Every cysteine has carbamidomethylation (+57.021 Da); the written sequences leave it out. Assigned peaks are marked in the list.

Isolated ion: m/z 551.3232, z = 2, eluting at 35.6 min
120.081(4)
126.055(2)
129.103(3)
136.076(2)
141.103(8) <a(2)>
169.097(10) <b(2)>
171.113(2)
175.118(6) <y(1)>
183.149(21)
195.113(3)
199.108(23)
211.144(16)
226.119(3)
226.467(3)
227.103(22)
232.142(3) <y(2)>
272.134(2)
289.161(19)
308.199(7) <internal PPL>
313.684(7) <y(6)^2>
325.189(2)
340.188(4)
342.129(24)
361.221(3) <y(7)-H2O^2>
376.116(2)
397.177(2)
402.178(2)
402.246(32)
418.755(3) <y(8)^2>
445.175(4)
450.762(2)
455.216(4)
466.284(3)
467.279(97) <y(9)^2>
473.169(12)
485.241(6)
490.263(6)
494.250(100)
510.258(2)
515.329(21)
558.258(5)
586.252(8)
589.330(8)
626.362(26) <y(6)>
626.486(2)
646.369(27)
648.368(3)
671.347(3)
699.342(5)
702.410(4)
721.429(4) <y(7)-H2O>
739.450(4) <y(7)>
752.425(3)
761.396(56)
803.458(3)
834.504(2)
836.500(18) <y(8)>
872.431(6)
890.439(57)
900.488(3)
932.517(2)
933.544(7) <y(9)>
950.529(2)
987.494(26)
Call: PAPPLPSLPGR (99%)
Mods: none
Backbone bonds with an ion: 6 of 10
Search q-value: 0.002
Precursor neutral mass: 1100.632 Da
Residues the ladder does not order: P1-A2, P6-P9

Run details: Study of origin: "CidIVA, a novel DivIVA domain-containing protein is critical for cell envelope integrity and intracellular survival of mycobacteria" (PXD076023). Sample details: organism: Mycobacterium smegmatis; material: cell lysate immunoprecipitate; treatment: anti-FLAG pull-down; time: 12 h growth. Peptides were generated by digestion with trypsin. Fragment spectra were generated by HCD and measured on orbitrap.